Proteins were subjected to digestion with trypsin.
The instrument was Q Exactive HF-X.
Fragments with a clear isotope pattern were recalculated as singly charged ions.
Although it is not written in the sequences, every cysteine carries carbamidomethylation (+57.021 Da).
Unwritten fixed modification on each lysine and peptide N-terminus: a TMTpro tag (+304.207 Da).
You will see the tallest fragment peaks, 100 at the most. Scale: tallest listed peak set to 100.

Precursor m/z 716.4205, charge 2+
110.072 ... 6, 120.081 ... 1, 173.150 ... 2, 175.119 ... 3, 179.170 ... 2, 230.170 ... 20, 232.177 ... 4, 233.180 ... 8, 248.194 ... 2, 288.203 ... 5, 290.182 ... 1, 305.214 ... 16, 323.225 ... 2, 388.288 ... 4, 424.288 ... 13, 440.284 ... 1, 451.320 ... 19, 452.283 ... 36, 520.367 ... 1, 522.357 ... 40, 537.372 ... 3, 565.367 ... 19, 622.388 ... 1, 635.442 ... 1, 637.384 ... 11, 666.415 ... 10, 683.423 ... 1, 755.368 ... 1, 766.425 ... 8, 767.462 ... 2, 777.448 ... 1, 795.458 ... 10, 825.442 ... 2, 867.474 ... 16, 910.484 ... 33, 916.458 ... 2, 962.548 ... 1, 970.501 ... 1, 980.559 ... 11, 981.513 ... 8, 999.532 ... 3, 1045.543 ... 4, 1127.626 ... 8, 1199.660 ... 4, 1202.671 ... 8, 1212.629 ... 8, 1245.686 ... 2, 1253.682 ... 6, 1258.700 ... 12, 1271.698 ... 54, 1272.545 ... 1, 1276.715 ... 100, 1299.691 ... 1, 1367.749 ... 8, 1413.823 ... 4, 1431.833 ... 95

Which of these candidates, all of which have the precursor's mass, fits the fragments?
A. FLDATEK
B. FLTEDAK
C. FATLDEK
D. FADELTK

Candidate B: FLTEDAK. Counting the matched b and y ions gives 6 for A, 12 for B, 4 for C and 4 for D.

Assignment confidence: 0.99
Peak identities: 451.32 y1+, 522.36 y2+, 637.38 y3+, 766.43 y4+, 867.47 y5+, 980.56 y6+, 452.28 b1+, 565.37 b2+, 666.42 b3+, 795.46 b4+, 910.48 b5+, 981.51 b6+, 962.55 y6-H2O+, 777.45 b4-H2O+, 424.29 a1+, 537.37 a2+, 767.46 a4+, 1431.83 p+, 120.08 imm(F), 305.21 whole tag